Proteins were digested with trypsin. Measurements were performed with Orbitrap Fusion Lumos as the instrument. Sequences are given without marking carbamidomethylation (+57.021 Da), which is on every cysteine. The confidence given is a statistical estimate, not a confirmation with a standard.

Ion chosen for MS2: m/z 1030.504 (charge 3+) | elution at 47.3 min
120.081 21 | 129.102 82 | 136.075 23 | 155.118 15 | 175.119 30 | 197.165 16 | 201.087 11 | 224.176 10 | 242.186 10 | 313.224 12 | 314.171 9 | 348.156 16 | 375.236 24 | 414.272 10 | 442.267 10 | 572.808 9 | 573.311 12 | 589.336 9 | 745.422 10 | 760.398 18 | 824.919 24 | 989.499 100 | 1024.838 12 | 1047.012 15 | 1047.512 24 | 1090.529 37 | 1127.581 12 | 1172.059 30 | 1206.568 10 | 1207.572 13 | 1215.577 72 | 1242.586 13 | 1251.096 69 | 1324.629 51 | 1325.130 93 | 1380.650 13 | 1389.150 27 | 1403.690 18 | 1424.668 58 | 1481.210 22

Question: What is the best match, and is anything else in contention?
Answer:
- KLAEFASYSDSLEEVFENREQIEISR (0.99)

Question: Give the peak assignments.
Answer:
175.119: y1+
375.236: y3+
745.422: y6+
572.808: y9++
760.398: y12++
824.919: y13++
989.499: y16++
1047.012: y17++
1090.529: y18++
1172.059: y19++
1215.577: y20++
1251.096: y21++
1324.629: y22++
1389.150: y23++
1424.668: y24++
1481.210: y25++
242.186: b2+
313.224: b3+
442.267: b4+
589.336: b5+
1127.581: y9-NH3+
1403.690: y11-NH3+
1206.568: y20-H2O++
1242.586: y21-NH3++
224.176: b2-H2O+
414.272: a4+
1024.838: p-NH3+++
201.087: int AE
314.171: int LAE
348.156: int AEF
120.081: F immonium
136.075: Y immonium
573.311: y9++ iso1
1047.512: y17++ iso1
1325.130: y22++ iso1

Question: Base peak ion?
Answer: The m/z 989.499 peak is y16++, meaning the last 16 residues (SLEEVFENREQIEISR), charge 2+.

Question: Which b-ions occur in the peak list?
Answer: b2, b3, b4 and b5.

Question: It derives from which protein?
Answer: DNA-directed RNA polymerase subunit omega (CLI71_02580, A0A0H5B4R9), residues 52 to 77 (shared; other genes: 2).

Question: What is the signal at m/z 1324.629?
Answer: The signal at m/z 1324.629 corresponds to y22++, namely the last 22 residues (FASYSDSLEEVFENREQIEISR), charge 2+.